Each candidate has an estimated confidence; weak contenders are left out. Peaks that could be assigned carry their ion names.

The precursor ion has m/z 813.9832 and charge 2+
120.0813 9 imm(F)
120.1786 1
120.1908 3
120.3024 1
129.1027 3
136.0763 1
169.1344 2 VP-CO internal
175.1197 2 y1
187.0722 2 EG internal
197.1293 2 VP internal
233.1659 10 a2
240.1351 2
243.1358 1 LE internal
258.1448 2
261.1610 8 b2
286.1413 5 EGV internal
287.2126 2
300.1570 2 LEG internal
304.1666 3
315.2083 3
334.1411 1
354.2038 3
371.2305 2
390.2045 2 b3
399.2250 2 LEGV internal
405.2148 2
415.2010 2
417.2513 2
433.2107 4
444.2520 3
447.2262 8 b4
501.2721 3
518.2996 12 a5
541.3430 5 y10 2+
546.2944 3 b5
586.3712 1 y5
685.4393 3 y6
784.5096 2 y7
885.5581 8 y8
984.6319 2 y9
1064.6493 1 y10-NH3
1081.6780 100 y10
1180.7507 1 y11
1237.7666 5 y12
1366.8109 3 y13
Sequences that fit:
1. FLEGVPVTVVNLAIR [0.99]
Elemental formula: C76H127N19O20
Calculated monoisotopic mass: 1625.9505 Da
Precursor error: +0.8 ppm
Share of listed intensity explained: 83%
Bonds covered: 10 of 14
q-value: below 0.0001
From protein: Molybdopterin molybdenumtransferase (moeA, Q726W6)
Location: 480-494
Protein's organism: Nitratidesulfovibrio vulgaris
Measured neutral mass: 1625.952 Da
Residues whose order the peaks leave open: F1-L2, N11-I14

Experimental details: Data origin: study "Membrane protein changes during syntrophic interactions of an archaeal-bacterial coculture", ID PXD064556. The study covers Nitratidesulfovibrio vulgaris str. Hildenborough and Methanococcus maripaludis S2. Proteins were proteolysed with trypsin. Instrument used: Orbitrap Exploris 480. Fragmentation used: HCD.